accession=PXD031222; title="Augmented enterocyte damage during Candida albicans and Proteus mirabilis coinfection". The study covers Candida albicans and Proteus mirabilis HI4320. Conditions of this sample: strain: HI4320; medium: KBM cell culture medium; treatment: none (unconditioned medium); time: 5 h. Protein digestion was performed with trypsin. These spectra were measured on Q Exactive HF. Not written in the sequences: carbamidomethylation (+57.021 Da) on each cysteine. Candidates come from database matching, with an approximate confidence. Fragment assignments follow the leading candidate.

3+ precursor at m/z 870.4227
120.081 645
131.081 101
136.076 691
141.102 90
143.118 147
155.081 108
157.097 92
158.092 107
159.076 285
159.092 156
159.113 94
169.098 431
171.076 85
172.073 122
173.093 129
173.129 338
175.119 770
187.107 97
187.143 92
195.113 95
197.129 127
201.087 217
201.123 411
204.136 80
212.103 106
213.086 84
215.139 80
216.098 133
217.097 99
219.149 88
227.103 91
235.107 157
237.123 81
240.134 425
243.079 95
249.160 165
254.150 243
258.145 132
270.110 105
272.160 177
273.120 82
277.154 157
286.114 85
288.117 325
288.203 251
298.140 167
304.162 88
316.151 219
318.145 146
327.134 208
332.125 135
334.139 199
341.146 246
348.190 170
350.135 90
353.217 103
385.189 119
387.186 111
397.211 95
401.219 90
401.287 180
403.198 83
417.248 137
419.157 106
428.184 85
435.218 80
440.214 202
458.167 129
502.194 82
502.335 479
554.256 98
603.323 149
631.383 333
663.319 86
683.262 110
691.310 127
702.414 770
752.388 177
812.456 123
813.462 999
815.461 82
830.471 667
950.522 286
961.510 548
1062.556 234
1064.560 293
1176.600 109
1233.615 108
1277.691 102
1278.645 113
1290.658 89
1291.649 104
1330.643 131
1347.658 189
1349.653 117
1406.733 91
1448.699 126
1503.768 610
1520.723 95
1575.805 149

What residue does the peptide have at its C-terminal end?
R, arginine.

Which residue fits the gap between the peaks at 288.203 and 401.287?
The residue mass of leucine or isoleucine (L/I) is 113.084, which matches the gap of 113.084.

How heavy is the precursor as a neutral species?
2608.246 Da, obtained as 3 × (m/z − 1.00728).

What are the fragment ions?
175.119: y1
288.203: y2
401.287: y3
502.335: y4
631.383: y5
702.414: y6
830.471: y7
961.510: y8
1062.556: y9
1176.600: y10
1233.615: y11
1290.658: y12
1347.658: y13
1448.699: y14
201.123: b2
316.151: b3
158.092: y1-17
812.456: y7-18
1330.643: y13-17
298.140: b3-18
173.129: a2
131.081: internal TG-28
155.081: internal AT-18
159.076: internal TG
172.073: internal GN
173.093: internal AT
187.143: internal TL-28
197.129: internal TL-18
201.087: internal AE
215.139: internal TL
216.098: internal NT
217.097: internal FS-18
235.107: internal FS
249.160: internal YL-28
273.120: internal GNT
277.154: internal YL
286.114: internal GGGN
327.134: internal YY
332.125: internal SDF-18
348.190: internal YLA
350.135: internal SDF
428.184: internal TYY
440.214: internal YYL
120.081: immonium F
136.076: immonium Y

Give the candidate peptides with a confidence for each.
  ISDFSTYYLATGGGNTMQAETLLR: 0.99
Probable second peptide in the scan: VSAEMGLTVFAPENVNHPLWIER (3+, m/z 870.44): b2 187.107, b3 258.145, y2 304.162, b4 387.186, y3 417.248, y4 603.323, y6 813.462, y7 950.522, y8 1064.560, y12 1503.768